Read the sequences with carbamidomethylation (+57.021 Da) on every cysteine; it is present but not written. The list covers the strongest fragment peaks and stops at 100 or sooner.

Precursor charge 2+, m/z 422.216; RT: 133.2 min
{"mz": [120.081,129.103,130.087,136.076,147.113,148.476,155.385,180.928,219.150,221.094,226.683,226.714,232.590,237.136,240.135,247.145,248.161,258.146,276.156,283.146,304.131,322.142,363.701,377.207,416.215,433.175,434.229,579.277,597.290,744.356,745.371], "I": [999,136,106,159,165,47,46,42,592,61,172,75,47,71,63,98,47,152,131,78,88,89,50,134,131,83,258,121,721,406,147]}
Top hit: VFYGTEK
Estimated probability: 99%
Not ruled out: none
Mods: none; Elemental formula: C40H58N8O12; Bonds covered: 6 of 6; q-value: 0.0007; Protein's organism: Homo sapiens; Neutral mass: 842.417 Da; Order not shown by the fragments: none
Peak labels: 147.113 [y1] | 276.156 [y2] | 377.207 [y3] | 434.229 [y4] | 597.290 [y5] | 744.356 [y6] | 247.145 [b2] | 129.103 [y1-H2O] | 130.087 [y1-NH3] | 258.146 [y2-H2O] | 416.215 [y4-H2O] | 579.277 [y5-H2O] | 219.150 [a2] | 221.094 [int YG] | 304.131 [int YGT-H2O] | 322.142 [int YGT] | 120.081 [imm. F] | 136.076 [imm. Y]

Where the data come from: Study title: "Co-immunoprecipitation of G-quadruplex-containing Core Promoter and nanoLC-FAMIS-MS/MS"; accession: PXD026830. Organism of origin: Homo sapiens. The study asks how G-quadruplex structures in core promoter DNA influence transcription by identifying nuclear proteins that bind a biotin-labeled G4-forming core promoter DNA. Pull-downs with HEK293T nuclear extract were done with or without the G4-stabilizing ligand TMPyP4 (20 µM). The sample: strain: HEK293T; material: nuclear extract; extract: pull-down with biotinylated G4-containing core promoter DNA; treatment: vehicle (DMSO). The peptides come from proteins digested with trypsin. MS instrument: Orbitrap Exploris 480 | fragmentation: HCD.